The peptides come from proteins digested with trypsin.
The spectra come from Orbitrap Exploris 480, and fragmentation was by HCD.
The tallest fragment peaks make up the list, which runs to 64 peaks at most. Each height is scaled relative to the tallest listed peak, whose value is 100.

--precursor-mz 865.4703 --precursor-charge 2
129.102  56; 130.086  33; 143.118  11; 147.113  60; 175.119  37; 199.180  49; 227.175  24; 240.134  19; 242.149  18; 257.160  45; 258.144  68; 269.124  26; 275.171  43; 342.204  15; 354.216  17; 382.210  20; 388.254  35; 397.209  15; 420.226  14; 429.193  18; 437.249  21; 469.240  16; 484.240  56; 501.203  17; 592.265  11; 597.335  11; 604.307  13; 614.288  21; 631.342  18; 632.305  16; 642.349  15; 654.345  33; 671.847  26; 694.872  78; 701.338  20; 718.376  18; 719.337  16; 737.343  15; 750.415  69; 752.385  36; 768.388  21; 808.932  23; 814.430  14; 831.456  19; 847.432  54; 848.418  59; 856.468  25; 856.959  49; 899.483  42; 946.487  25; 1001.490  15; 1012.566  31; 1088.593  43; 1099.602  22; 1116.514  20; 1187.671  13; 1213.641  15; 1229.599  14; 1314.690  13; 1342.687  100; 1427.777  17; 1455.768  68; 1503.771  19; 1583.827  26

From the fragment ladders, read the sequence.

Converting the precursor at m/z 865.4703 (2+) to neutral mass gives 1728.926 Da.

Reading the y ions from the C-terminus, with water plus a proton (19.018) as the start:
y1 147.113: +128.095 = K
y2 275.171: +128.058 = Q
y3 388.254: +113.083 = L/I
y ion 631.342: +243.088 = a gap that may be D + Q, or E + N, or G + W (this step gives no order)
y ion 718.376: +87.034 = S
y ion 831.456: +113.080 = L/I
y ion 946.487: +115.031 = D
y ion 1088.593: +142.106 = K(+14.02)
y ion 1187.671: +99.078 = V
y ion 1503.771: +316.100 = a stretch that the mass alone does not identify
Whole peptide (MH+) minus the last y ion: 226.16 = a mass that would fit L/I + L/I

Starting from a proton (1.007), the b series reads from the N-terminus:
b2 227.175: +226.168 = a mass that would fit L/I + L/I
b3 342.204: +115.029 = D
b ion 642.349: +300.145 = a stretch that the mass alone does not identify
b ion 899.483: +257.134 = a gap that may be A + W, or E + K, or R + T (this step gives no order)
b ion 1012.566: +113.083 = L/I
b ion 1099.602: +87.036 = S
b ion 1213.641: +114.039 = a mass that would fit N, or G + G
b ion 1342.687: +129.046 = E
b ion 1455.768: +113.081 = L/I
b ion 1583.827: +128.059 = Q
Subtracting water and the last b ion from MH+: 128.10 = K

Across the two ladders, b 342.204 to the complement of y 1187.671: 201.07 = a gap that may be N + S (this step gives no order)

Sequence with mass gaps: [226.168]D[201.07]VK(me)DLS[114.039]ELQK. Leu and Ile weigh the same, so both are written L.

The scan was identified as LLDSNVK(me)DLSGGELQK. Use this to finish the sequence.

Gap 226.168 -> LL (226.168)
Gap 201.07 -> SN (201.075)
Gap 114.039 -> GG (114.043)
Total: 1728.926 Da calculated, 1728.926 Da from the precursor.

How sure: 85%
Fragment ions: {"b13": 1342.687, "y13++": 694.872, "b14": 1455.768, "y2-NH3": 258.144, "y1": 147.113, "y1-H2O": 129.102, "a2": 199.180, "precursor-NH3++": 856.959, "y2-H2O": 257.160, "y10": 1088.593, "y2": 275.171, "b8": 899.483, "y14++": 752.385, "y3": 388.254, "y1-NH3": 130.086, "b9": 1012.566, "b13++": 671.847, "b15": 1583.827, "y9": 946.487, "precursor-H2O++": 856.468, "b2": 227.175, "y15++": 808.932, "b10": 1099.602, "y14": 1503.771, "y8": 831.456, "y7": 718.376, "y6": 631.342, "internal LQ": 242.149, "a14": 1427.777, "b3": 342.204, "b12": 1213.641, "b6": 642.349, "y8-NH3": 814.430, "y11": 1187.671, "a13": 1314.690}